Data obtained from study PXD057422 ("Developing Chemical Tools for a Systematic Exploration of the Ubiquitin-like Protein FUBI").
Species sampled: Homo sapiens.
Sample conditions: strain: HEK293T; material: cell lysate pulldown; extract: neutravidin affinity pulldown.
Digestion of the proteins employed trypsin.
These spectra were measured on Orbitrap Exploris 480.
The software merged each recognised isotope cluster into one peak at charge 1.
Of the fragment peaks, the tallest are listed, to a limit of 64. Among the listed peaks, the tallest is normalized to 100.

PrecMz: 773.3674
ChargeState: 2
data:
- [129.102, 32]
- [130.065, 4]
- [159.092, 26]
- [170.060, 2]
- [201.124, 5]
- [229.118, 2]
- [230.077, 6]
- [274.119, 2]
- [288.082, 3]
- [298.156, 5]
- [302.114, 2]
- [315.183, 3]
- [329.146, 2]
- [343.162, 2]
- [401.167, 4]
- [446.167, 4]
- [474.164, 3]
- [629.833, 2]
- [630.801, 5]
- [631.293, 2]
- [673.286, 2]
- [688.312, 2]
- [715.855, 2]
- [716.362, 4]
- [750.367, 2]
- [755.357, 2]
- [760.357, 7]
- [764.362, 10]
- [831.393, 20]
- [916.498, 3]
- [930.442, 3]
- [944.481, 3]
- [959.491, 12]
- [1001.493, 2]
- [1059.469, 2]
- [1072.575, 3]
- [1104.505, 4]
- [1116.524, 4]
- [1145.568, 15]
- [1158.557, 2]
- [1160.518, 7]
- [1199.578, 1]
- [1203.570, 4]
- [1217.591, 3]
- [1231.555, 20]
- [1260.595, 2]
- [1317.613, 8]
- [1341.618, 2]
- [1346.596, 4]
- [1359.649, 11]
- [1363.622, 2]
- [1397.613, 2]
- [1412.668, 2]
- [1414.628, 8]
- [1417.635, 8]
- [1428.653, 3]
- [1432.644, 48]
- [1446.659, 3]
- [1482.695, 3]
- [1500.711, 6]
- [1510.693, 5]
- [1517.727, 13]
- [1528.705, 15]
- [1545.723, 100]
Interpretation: no confident match
Observed mass: 1544.720 Da